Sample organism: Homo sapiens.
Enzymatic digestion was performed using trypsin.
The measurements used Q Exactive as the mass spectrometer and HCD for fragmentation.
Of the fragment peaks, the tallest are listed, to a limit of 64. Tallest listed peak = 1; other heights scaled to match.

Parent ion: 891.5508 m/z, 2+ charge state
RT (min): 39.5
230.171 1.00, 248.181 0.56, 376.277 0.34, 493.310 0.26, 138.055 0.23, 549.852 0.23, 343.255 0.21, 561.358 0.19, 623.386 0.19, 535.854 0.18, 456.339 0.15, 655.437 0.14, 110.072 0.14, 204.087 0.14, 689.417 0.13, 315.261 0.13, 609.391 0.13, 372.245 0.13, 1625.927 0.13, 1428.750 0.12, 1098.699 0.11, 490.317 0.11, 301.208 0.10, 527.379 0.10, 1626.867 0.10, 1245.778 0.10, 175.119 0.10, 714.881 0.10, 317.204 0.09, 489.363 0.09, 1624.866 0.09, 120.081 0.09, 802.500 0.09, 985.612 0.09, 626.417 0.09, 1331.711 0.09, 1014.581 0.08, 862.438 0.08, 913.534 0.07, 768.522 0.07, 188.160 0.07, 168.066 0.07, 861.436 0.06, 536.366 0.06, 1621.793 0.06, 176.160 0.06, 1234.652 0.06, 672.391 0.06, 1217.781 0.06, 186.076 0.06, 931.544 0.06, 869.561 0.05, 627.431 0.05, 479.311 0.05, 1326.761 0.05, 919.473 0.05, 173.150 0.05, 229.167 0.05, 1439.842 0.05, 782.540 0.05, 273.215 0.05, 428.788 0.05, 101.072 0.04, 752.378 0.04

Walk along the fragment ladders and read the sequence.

The 2+ precursor at m/z 891.5508 corresponds to a neutral mass of 1781.087 Da.

Here is the y series, read from the C-terminus and starting from water plus a proton (19.018):
y1 376.277: +357.259 = K(+229.16)
y2 489.363: +113.086 = L/I
y3 626.417: +137.054 = H
y ion 913.534: +287.117 = possibly T + W
y ion 1014.581: +101.047 = T
y ion 1326.761: +312.180 = a gap, not read here
y ion 1439.842: +113.081 = L/I
Difference between MH+ and the last y ion: 342.25 = L/I with the terminal +229.16

From the N-terminus, the b series, with one proton (1.007) as its origin:
b1 343.255: +342.248 = L/I with the terminal +229.16
b2 456.339: +113.084 = L/I
b3 527.379: +71.040 = A
b4 655.437: +128.058 = Q
b5 768.522: +113.085 = L/I
b6 869.561: +101.039 = T

Combined: [+229.1629]-LLAQLT[gap 287.117]HLK[+229.1629]. These steps give only the mass of each gap. Each L may be isoleucine.

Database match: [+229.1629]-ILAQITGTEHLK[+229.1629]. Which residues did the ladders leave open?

The gap of 287.117 is GTE, calculated 287.112.
Calculated mass 1781.082 Da; observed 1781.087 Da.

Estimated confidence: 0.99
Annotated peaks: 376.277 is y1, 489.363 is y2, 626.417 is y3, 913.534 is y6, 1014.581 is y7, 1326.761 is y10, 1439.842 is y11, 343.255 is b1, 456.339 is b2, 527.379 is b3, 655.437 is b4, 768.522 is b5, 869.561 is b6, 609.391 is y3-NH3, 315.261 is a1, 101.072 is immonium Q, 110.072 is immonium H, 230.171 is whole tag